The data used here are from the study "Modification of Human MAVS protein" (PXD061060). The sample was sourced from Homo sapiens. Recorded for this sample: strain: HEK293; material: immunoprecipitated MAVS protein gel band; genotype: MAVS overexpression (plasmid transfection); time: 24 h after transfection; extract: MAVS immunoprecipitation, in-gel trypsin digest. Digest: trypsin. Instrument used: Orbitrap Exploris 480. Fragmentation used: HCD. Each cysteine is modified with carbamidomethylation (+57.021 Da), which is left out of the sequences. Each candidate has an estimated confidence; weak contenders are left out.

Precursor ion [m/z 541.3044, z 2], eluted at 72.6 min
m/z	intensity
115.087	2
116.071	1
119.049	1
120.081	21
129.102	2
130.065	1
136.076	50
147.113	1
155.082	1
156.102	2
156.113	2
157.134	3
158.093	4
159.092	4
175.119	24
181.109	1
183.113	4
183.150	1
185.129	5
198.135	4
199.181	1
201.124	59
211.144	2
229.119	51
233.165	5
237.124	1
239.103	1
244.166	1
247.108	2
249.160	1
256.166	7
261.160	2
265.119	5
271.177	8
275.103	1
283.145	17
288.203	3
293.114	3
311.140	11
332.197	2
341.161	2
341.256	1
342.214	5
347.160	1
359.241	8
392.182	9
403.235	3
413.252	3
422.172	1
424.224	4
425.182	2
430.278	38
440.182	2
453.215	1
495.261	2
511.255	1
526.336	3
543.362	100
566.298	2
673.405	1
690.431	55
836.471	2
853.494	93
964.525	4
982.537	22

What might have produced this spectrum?
VEYFIAALR
Reliability: 0.99

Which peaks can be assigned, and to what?
ion	m/z
Imm-F	120.081
Imm-Y	136.076
int(IA-28)	157.134
y(1)-17	158.093
y(1)	175.119
int(IA)	185.129
a(2)	201.124
b(2)	229.119
int(FI-28)	233.165
int(IAA)	256.166
int(FI)	261.160
int(EY-28)	265.119
y(2)-17	271.177
int(EY-18)	275.103
int(YF-28)	283.145
y(2)	288.203
int(EY)	293.114
int(YF)	311.140
int(FIA)	332.197
y(3)-17	342.214
y(3)	359.241
b(3)	392.182
int(FIAA)	403.235
y(4)-17	413.252
int(EYF-18)	422.172
int(YFI)	424.224
y(4)	430.278
int(EYF)	440.182
int(YFIA)	495.261
y(5)-17	526.336
y(5)	543.362
y(6)-17	673.405
y(6)	690.431
y(7)-17	836.471
y(7)	853.494
y(8)-18	964.525
y(8)	982.537

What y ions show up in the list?
y1, y2, y3, y4, y5, y6, y7 and y8.

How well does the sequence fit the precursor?
The theoretical m/z is 541.3057, which gives an error of -2.3 ppm.